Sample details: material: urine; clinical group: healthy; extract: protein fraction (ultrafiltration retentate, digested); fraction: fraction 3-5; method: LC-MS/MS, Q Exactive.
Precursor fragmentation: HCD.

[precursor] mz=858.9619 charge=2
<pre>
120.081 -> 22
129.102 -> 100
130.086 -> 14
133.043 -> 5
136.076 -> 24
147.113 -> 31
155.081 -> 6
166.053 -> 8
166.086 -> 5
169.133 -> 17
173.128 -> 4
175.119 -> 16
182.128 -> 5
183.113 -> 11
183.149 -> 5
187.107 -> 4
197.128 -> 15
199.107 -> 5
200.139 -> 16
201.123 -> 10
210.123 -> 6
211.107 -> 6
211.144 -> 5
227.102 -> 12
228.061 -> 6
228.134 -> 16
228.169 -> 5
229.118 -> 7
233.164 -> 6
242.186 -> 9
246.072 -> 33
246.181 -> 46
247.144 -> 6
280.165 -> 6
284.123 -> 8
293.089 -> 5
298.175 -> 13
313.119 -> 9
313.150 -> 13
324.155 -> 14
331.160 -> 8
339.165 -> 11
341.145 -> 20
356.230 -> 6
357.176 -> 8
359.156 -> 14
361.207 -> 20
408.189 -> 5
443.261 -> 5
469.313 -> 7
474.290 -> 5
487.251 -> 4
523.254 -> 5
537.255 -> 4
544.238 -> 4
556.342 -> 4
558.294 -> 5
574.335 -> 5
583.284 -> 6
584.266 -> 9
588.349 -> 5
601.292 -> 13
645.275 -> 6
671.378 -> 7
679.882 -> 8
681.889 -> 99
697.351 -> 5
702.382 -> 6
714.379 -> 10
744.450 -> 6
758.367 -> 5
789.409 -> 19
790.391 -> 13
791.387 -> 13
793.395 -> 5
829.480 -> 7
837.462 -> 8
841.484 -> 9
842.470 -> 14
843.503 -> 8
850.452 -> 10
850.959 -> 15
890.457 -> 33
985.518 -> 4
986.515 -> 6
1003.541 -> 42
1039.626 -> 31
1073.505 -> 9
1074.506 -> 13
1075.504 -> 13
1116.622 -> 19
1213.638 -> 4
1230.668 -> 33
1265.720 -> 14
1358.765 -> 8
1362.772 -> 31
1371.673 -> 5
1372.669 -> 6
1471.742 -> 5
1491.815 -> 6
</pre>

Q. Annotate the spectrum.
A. 129.102 y1-H2O, 130.086 y1-NH3, 147.113 y1, 228.061 b2-H2O, 228.169 y2-H2O, 246.072 b2, 246.181 y2, 331.160 a3, 341.145 b3-H2O, 356.230 internal LKN, 359.156 b3, 361.207 y3, 443.261 internal SLKN, 469.313 internal LKNI, 474.290 y4, 487.251 b4, 583.284 b5-H2O, 584.266 b5-NH3, 601.292 b5, 671.378 y12-NH3++, 679.882 y12++, 697.351 b6-NH3, 702.382 y6, 714.379 b6, 789.409 y7, 850.452 precursor-NH3++, 850.959 precursor-NH3++ 13C, 890.457 y8, 985.518 y9-H2O, 986.515 y9-NH3, 1003.541 y9, 1116.622 y10, 1213.638 y11-NH3, 1230.668 y11, 1358.765 y12, 1471.742 b13

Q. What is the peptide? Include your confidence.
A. [+43.0058]-DSLKNILTSNNIDVK (0.99)

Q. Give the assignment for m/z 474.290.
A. m/z 474.290 is y4: the last 4 residues (IDVK), charge 1+.

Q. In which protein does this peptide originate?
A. Apolipoprotein D (APOD, P05090), residues 161 to 175.

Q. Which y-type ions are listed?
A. y1, y2, y3, y4, y6, y7, y8, y9, y10, y11 and y12.